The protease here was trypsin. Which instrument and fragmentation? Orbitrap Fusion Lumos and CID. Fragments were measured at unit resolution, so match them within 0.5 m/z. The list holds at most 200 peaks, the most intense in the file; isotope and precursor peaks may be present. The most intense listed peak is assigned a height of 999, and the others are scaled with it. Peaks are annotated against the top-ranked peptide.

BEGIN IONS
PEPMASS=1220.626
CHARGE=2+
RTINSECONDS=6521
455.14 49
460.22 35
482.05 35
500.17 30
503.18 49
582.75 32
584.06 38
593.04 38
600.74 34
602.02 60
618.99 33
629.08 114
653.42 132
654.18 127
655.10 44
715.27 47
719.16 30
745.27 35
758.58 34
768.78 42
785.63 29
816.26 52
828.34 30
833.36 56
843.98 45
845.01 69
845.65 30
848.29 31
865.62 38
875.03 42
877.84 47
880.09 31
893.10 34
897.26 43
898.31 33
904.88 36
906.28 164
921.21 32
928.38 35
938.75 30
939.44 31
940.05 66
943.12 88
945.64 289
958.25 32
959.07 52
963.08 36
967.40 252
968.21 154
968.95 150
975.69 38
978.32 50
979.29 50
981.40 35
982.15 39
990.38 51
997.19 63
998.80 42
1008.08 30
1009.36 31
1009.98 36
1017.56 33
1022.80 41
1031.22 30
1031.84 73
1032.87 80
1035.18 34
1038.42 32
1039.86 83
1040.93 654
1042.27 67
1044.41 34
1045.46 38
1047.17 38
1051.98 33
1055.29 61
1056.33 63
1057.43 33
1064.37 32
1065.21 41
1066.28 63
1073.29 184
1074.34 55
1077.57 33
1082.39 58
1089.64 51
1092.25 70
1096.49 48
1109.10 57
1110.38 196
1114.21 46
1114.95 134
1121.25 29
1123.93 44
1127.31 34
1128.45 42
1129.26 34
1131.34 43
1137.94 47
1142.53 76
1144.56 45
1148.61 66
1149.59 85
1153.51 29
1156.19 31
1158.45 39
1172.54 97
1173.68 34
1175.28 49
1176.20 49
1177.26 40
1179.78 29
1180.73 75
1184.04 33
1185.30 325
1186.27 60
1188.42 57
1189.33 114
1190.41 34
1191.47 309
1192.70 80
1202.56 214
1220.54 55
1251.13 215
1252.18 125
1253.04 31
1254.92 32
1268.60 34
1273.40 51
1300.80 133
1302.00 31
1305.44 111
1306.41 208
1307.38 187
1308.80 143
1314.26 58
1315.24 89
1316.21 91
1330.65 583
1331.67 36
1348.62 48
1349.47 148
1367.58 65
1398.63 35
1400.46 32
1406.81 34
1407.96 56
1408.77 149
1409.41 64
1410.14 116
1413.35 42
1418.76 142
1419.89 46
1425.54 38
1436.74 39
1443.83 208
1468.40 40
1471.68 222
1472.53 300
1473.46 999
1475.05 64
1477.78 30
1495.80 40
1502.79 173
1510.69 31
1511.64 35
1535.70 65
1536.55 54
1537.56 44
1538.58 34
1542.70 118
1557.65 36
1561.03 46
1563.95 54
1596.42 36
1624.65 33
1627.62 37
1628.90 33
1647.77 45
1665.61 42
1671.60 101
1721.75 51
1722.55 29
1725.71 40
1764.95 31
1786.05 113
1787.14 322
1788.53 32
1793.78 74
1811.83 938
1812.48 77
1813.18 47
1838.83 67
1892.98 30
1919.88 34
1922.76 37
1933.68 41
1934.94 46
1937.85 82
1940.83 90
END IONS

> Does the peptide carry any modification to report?
No, there is none to report.

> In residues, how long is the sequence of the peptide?
It has 23 residues.

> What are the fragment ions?
ion	m/z
b5-H2O	482.05
b5	500.17
y4	503.18
b6	629.08
y6	715.27
y7	816.26
y17 2+	906.28
y8	945.64
b10-H2O	979.29
y9	1073.29
y9 M+1	1074.34
b11	1110.38
b12-H2O	1149.59
y10	1172.54
y10 M+1	1173.68
b13	1268.60
y12	1330.65
y12 M+1	1331.67
b14-H2O	1349.47
b14	1367.58
y13	1443.83
y14	1542.70
b16	1624.65
b17	1725.71
y17	1811.83
b18	1838.83
b19-H2O	1919.88
b19	1937.85
y18	1940.83

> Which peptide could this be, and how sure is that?
VGDEVEPGDVIGTVQETIVVEQK (near certain)

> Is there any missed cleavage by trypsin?
Missed sites: 0.

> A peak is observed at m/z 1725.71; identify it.
Peak m/z 1725.71 -> b17: the first 17 residues (VGDEVEPGDVIGTVQET), charge 1+.

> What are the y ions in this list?
y4, y6, y7, y8, y9, y10, y12, y13, y14, y17 and y18.

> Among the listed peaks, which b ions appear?
b5, b6, b11, b13, b14, b16, b17, b18 and b19.